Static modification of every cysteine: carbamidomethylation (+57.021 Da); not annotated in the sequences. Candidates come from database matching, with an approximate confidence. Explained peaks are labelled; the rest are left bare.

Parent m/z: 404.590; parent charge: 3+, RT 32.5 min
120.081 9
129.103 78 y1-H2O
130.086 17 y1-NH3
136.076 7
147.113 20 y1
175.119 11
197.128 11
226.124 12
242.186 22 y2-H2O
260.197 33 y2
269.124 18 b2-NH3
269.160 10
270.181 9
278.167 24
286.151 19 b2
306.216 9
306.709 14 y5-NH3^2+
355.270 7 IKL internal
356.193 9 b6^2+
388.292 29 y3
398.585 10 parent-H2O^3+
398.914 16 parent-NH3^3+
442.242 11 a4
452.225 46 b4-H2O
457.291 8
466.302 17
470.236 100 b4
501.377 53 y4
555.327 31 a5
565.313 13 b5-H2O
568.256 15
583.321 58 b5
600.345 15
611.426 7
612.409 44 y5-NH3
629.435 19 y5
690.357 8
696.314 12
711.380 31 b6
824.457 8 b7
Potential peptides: {"ERPSLQIKLK": "90%"}
Modified residues: none; Formula: C54H98N16O15; Calculated monoisotopic mass: 1210.7398 Da; Bonds covered: 7 of 9; Protein match: Protein kinase C theta type (PRKCQ, Q04759); Location: 367-376; Observed mass: 1210.748 Da; Residues whose order the peaks leave open: E1-R2, P3-S4

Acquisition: organism=Homo sapiens. The digestion used trypsin. Precursors were fragmented using HCD.